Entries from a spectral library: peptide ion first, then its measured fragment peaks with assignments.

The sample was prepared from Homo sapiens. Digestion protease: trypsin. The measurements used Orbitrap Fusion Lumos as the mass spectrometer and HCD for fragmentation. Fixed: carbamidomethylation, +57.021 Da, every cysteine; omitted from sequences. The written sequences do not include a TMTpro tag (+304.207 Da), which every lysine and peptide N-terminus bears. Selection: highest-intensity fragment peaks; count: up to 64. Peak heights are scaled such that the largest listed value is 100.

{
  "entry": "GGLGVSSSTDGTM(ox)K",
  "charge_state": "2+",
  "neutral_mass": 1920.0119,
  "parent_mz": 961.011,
  "peaks": {"143.319": 2, "154.801": 2, "178.239": 4, "178.245": 3, "189.517": 2, "193.864": 2, "218.150": 2, "226.813": 2, "230.170": 9, "276.216": 2, "304.899": 2, "305.214": [6, "cleaved tag"], "343.833": 2, "362.235": [5, "b1"], "413.040": 2, "419.257": [5, "b2"], "451.319": [6, "y1"], "464.351": 2, "504.344": [3, "a3"], "508.340": 2, "532.340": [6, "b3"], "534.356": [5, "y2-CH4SO"], "554.303": 2, "589.362": [8, "b4"], "598.354": [2, "y2"], "609.041": 2, "660.434": [3, "a5"], "688.430": [9, "b5"], "692.425": [11, "y4-CH4SO"], "722.966": 2, "756.424": [4, "y4"], "775.460": [4, "b6"], "834.494": 2, "873.796": 2, "907.501": 3, "920.006": 3, "920.506": 8, "929.012": [13, "prec-CH4SO++"], "929.513": 100, "934.228": 2, "952.508": 5, "954.000": 3, "995.533": [3, "y7-CH4SO"], "1050.574": [2, "b9"], "1082.564": [3, "y8-CH4SO"], "1165.598": [10, "b10"], "1166.602": [11, "b10 isotope"], "1169.595": [3, "y9-CH4SO"], "1170.593": [3, "y9-CH4SO isotope"], "1324.671": 2, "1326.689": 3, "1628.855": 3, "1684.894": 2, "1692.844": 2, "1696.883": 5, "1699.896": 3, "1700.892": 7, "1701.901": 11, "1702.899": 17, "1728.890": 2, "1761.884": 3, "1764.905": 3, "1765.898": 4, "1766.899": 7}
}
Assignment confidence: confident

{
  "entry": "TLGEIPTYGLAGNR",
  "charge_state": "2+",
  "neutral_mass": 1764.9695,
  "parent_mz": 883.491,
  "peaks": {"136.075": [3, "immonium Y"], "175.118": [11, "y1"], "179.093": 3, "230.169": 15, "233.179": 3, "272.135": [3, "y2-NH3"], "305.214": [12, "cleaved tag"], "329.156": [3, "y3-NH3"], "346.182": [3, "y3"], "362.235": 5, "378.266": [6, "a1"], "400.193": [5, "y4-NH3"], "406.261": [29, "b1"], "417.220": [6, "y4"], "418.297": 4, "419.192": [4, "internal PTYG"], "451.319": 12, "475.319": 6, "519.345": [14, "b2"], "532.276": [4, "internal PTYGL"], "554.310": 3, "576.367": [10, "b3"], "587.325": [8, "y6"], "603.313": [3, "internal PTYGLA"], "677.414": [6, "a4"], "705.409": [61, "b4"], "750.389": [6, "y7"], "790.497": [9, "a5"], "818.493": [59, "b5"], "819.979": 4, "851.976": 5, "861.477": 16, "874.486": [25, "prec-H2O++"], "888.455": 3, "931.460": [10, "y9-NH3"], "948.488": [77, "y9"], "1016.591": [5, "b7"], "1061.572": [42, "y10"], "1179.657": [4, "b8"], "1190.614": [11, "y11"], "1236.676": [6, "b9"], "1247.635": [42, "y12"], "1349.760": [4, "b10"], "1360.719": [37, "y13"], "1420.798": [4, "b11"], "1461.766": 15, "1518.792": 4, "1533.803": 4, "1534.803": 5, "1536.810": 21, "1561.810": 3, "1566.828": 6, "1587.819": 8, "1590.821": 5, "1591.834": 11, "1593.832": 15, "1604.837": 37, "1605.837": 54, "1608.847": 64, "1610.855": 100, "1635.838": 3, "1636.838": 4, "1638.853": 4, "1639.851": 5}
}
Assignment confidence: confident

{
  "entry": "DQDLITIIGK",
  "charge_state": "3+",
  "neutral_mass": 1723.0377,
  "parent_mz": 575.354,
  "peaks": {"120.080": 10, "136.075": 12, "183.149": 8, "187.144": [11, "internal IT-CO"], "197.128": [12, "internal IT-H2O"], "215.138": [7, "internal IT"], "217.081": 6, "230.170": 12, "233.128": 7, "261.123": 6, "305.214": [17, "cleaved tag"], "305.668": 6, "331.232": 16, "388.287": 10, "388.708": 10, "390.304": 6, "404.282": 8, "418.298": 28, "420.241": [13, "b1"], "425.705": 11, "433.272": 18, "451.319": [80, "y1"], "486.769": 19, "495.774": 19, "507.339": 5, "508.341": [100, "y2"], "520.341": 13, "531.381": 15, "532.340": 17, "532.385": 51, "533.324": 31, "547.396": 6, "564.403": 16, "581.362": 6, "583.304": 6, "593.302": 9, "614.361": 6, "618.411": 5, "621.424": [62, "y3"], "646.408": 66, "660.424": 7, "661.456": 34, "662.367": 9, "663.326": [62, "b3"], "694.445": 12, "702.446": 6, "703.465": 6, "708.349": 6, "709.350": 8, "721.361": 9, "734.509": [6, "y4"], "748.488": 6, "759.492": 23, "776.409": [75, "b4"], "811.414": 9, "828.512": 12, "835.556": [10, "y5"], "846.526": 6, "850.402": 8, "889.493": [16, "b5"], "907.526": 12, "972.529": [44, "b6-H2O"], "979.444": 19, "990.540": [16, "b6"]}
}
Assignment confidence: confident

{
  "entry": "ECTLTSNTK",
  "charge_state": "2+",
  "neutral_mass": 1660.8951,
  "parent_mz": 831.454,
  "peaks": {"149.356": 7, "149.364": 8, "149.375": 14, "149.383": 9, "149.392": 7, "230.170": 27, "232.177": 4, "233.180": 9, "305.214": [11, "cleaved tag"], "322.241": 5, "378.267": 5, "388.288": 6, "406.262": [16, "a1"], "434.256": [18, "b1"], "451.320": [33, "y1"], "552.367": [17, "y2"], "594.287": [7, "b2"], "637.383": 15, "666.410": [8, "y3"], "695.335": [16, "b3"], "734.436": 21, "753.442": [22, "y4"], "762.393": 7, "777.952": 100, "780.422": [9, "a4"], "790.407": [5, "b4-H2O"], "793.509": 5, "799.414": 16, "802.440": 11, "808.419": [21, "b4"], "809.440": 7, "822.448": [13, "prec-H2O++"], "854.489": [26, "y5"], "875.477": 5, "908.539": 4, "909.466": [18, "b5"], "967.575": [9, "y6"], "978.490": [7, "b6-H2O"], "996.498": [8, "b6"], "1003.538": 5, "1009.582": 4, "1068.622": [7, "y7"], "1092.527": [5, "b7-H2O"], "1110.542": [11, "b7"], "1137.639": 8, "1149.641": 15, "1211.590": [9, "b8"], "1228.647": [11, "y8"], "1357.697": 7, "1393.757": 6, "1394.760": 8, "1397.771": 8, "1398.773": 12, "1399.777": 13, "1429.712": 4, "1432.736": 8, "1461.761": 4, "1483.741": 6, "1486.750": 8, "1487.760": 8, "1500.762": 41, "1503.775": 21, "1504.774": 40, "1505.776": 44}
}
Assignment confidence: confident

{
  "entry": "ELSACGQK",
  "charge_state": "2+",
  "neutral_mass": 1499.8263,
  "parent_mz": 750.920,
  "peaks": {"175.118": 3, "178.240": 2, "230.169": 8, "232.176": 2, "233.180": 3, "262.150": 2, "305.214": [5, "cleaved tag"], "319.171": 7, "388.287": 2, "403.192": 3, "406.261": [2, "a1"], "418.297": 2, "434.256": [12, "b1"], "451.319": [7, "y1"], "519.345": [3, "a2"], "547.339": [6, "b2"], "579.286": 2, "579.376": [2, "y2"], "634.371": [4, "b3"], "636.398": [7, "y3"], "676.324": 2, "696.838": 4, "705.411": [4, "b4"], "718.349": 8, "718.851": 100, "741.914": [2, "prec-H2O++"], "742.406": [2, "prec-NH3++"], "743.336": 2, "796.427": [4, "y4"], "810.395": 2, "827.401": 3, "828.404": 3, "865.440": [4, "b5"], "867.463": [4, "y5"], "922.459": [2, "b6"], "954.498": [9, "y6"], "963.468": 2, "1050.516": [5, "b7"], "1067.580": [7, "y7"], "1132.486": 2, "1196.617": 3, "1207.532": 3, "1258.536": 2, "1263.548": 3, "1268.655": 2, "1269.657": 2, "1271.667": 6, "1274.562": 2, "1275.558": 17, "1279.569": 15, "1280.572": 21, "1304.549": 2, "1308.568": 2, "1327.693": 2, "1339.556": 5, "1339.693": 10, "1340.694": 16, "1342.705": 8, "1343.569": 2, "1343.704": 15, "1344.569": 4, "1345.576": 5, "1345.712": 22, "1347.697": 2}
}
Assignment confidence: confident